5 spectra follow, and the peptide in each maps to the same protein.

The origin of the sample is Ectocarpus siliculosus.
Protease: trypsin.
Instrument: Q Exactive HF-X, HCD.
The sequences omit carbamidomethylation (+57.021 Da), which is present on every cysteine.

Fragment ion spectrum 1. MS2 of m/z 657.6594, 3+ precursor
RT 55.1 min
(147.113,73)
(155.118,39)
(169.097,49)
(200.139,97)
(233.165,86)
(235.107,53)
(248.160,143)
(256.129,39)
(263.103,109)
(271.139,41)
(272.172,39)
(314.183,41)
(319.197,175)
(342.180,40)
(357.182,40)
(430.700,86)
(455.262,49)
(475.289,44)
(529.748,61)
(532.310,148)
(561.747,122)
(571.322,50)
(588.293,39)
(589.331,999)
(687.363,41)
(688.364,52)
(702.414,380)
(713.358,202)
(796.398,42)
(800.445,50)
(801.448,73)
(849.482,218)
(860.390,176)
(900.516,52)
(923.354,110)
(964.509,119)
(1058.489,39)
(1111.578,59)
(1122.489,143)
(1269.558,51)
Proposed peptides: {"KAPASSGGGM[+15.9949]FDFLGGGVATK": "99%"}
Peaks accounted for: 589.331 is y7+, 702.414 is y8+, 849.482 is y9+, 713.358 is b9+, 860.390 is b10+, 319.197 is y3+, 532.310 is y6+, 248.160 is y2+, 1122.489 is b12+, 561.747 is b12++, 964.509 is y10+, 263.103 is int(FD), 200.139 is b2+, 430.700 is b10++, 147.113 is y1+, 1111.578 is y11+, 235.107 is int(FD-CO), 1269.558 is b13+, 571.322 is y7-H2O+, 169.097 is int(AP), 455.262 is b5+, 475.289 is y5+, 796.398 is b10-CH4SO+, 271.139 is int(GGGV), 357.182 is b9++, 1058.489 is b12-CH4SO+, 256.129 is int(PAS)

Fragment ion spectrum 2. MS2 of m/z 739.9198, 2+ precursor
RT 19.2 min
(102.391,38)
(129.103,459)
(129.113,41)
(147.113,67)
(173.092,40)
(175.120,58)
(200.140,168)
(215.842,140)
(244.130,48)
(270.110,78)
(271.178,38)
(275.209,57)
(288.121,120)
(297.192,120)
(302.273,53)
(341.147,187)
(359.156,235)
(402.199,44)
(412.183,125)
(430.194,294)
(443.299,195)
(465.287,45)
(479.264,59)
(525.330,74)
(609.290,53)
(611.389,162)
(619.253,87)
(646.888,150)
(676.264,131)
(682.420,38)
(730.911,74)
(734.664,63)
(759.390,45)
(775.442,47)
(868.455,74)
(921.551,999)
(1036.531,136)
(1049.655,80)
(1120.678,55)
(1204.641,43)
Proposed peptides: {"ADTAAKPAAAPAPAKK": "99%"}
Peaks accounted for: 921.551 is y10+, 129.103 is y1-H2O+, 430.194 is b5+, 359.156 is b4+, 443.299 is y4+, 341.147 is b4-H2O+, 200.140 is int(AK), 611.389 is y6+, 646.888 is y14++, 1036.531 is b12+, 412.183 is b5-H2O+, 288.121 is b3+, 297.192 is int(AKP), 1049.655 is y11+, 270.110 is b3-H2O+, 730.911 is precursor-H2O++, 525.330 is y11++, 868.455 is b10+, 147.113 is y1+, 479.264 is int(PAAAPA), 275.209 is y2+, 1120.678 is y12+, 244.130 is int(TAA), 402.199 is a5+, 1204.641 is b14+, 173.092 is int(TA), 271.178 is int(AAK), 682.420 is y7+

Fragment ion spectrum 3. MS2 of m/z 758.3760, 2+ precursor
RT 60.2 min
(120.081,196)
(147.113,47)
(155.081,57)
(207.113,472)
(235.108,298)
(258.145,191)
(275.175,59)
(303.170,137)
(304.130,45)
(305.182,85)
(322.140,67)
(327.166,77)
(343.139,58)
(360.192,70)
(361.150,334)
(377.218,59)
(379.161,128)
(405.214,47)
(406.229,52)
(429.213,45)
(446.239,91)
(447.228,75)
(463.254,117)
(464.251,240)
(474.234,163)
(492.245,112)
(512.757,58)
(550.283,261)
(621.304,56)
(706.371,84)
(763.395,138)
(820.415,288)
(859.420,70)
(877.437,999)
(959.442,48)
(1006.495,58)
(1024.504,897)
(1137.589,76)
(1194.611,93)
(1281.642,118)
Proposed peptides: {"SFSGLFGGGGVSGTSAK": "99%"}
Peaks accounted for: 877.437 is y11+, 1024.504 is y12+, 207.113 is a2+, 361.150 is b4-H2O+, 235.108 is b2+, 820.415 is y10+, 550.283 is y6+, 464.251 is a5+, 120.081 is imm(F), 258.145 is int(SGL), 474.234 is b5-H2O+, 763.395 is y9+, 379.161 is b4+, 1281.642 is y15+, 463.254 is y5+, 492.245 is b5+, 1194.611 is y14+, 305.182 is y3+, 706.371 is y8+, 1137.589 is y13+, 859.420 is y11-H2O+, 322.140 is b3+, 1006.495 is y12-H2O+, 512.757 is y12++, 621.304 is b6-H2O+, 406.229 is y4+, 147.113 is y1+, 405.214 is int(FSGL), 304.130 is b3-H2O+

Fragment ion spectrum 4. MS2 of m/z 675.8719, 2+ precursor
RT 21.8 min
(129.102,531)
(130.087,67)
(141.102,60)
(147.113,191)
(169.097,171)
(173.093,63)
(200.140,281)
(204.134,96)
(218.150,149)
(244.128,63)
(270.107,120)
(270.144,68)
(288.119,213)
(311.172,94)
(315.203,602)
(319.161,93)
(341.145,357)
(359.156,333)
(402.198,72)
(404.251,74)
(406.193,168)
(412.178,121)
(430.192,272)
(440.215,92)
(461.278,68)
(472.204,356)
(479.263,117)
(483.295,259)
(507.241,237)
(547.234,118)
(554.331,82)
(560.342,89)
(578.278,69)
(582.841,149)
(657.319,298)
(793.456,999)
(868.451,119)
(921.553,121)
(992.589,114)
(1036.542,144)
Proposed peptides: {"ADTAAKPAAAPAPAK": "99%"}
Peaks accounted for: 793.456 is y9+, 315.203 is y3+, 129.102 is y1-H2O+, 341.145 is b4-H2O+, 359.156 is b4+, 200.140 is y2-H2O+, 430.192 is b5+, 483.295 is y5+, 288.119 is b3+, 147.113 is y1+, 169.097 is int(PA), 218.150 is y2+, 582.841 is y13++, 1036.542 is b12+, 412.178 is b5-H2O+, 921.553 is y10+, 270.107 is b3-H2O+, 868.451 is b10+, 479.263 is int(PAAAPA), 992.589 is y11+, 311.172 is int(PAAA), 554.331 is y6+, 402.198 is a5+, 461.278 is y10++, 130.087 is y1-NH3+, 244.128 is int(TAA), 173.093 is int(TA), 141.102 is int(PA-CO)

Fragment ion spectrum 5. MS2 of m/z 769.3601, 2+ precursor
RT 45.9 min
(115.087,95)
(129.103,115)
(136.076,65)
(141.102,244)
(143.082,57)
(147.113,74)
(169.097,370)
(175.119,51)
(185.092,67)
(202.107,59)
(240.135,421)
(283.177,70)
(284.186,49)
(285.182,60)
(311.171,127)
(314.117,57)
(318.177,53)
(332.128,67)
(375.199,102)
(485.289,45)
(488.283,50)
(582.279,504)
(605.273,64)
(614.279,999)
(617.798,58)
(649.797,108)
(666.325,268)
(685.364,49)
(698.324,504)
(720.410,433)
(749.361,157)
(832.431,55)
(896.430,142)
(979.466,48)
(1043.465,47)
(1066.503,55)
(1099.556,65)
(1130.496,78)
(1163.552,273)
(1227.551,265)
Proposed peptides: {"AAPAPSM[+15.9949]FGGM[+15.9949]LGGGGK": "99%"}
Peaks accounted for: 614.279 is y13++, 582.279 is y13-CH4SO++, 698.324 is y15++, 240.135 is b3+, 169.097 is int(AP), 1163.552 is y13-CH4SO+, 666.325 is y15-CH4SO++, 1227.551 is y13+, 141.102 is int(AP-CO), 749.361 is y9+, 896.430 is y10+, 311.171 is b4+, 129.103 is y1-H2O+, 649.797 is y14++, 375.199 is y5+, 115.087 is a2+, 1130.496 is y12+, 147.113 is y1+, 283.177 is a4+, 332.128 is int(PSM[+15.9949]), 185.092 is int(PS), 605.273 is y13-H2O++, 617.798 is y14-CH4SO++, 143.082 is b2+, 314.117 is int(PSM[+15.9949]-H2O), 832.431 is y10-CH4SO+, 1066.503 is y12-CH4SO+, 318.177 is y4+, 488.283 is y6+, 685.364 is y9-CH4SO+, 979.466 is y11-CH4SO+, 1043.465 is y11+

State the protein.
ZNF598/HEL2 PAH domain-containing protein (Esi_0638_0005, D7G5E7).

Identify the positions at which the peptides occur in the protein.
AAPAPSMFGGMLGGGGK (624-640), KAPASSGGGMFDFLGGGVATK (705-725), SFSGLFGGGGVSGTSAK (746-762), ADTAAKPAAAPAPAK (894-908), ADTAAKPAAAPAPAKK (894-909).

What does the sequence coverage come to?
The peptides include 71 of the 1003 residues of the protein (7%).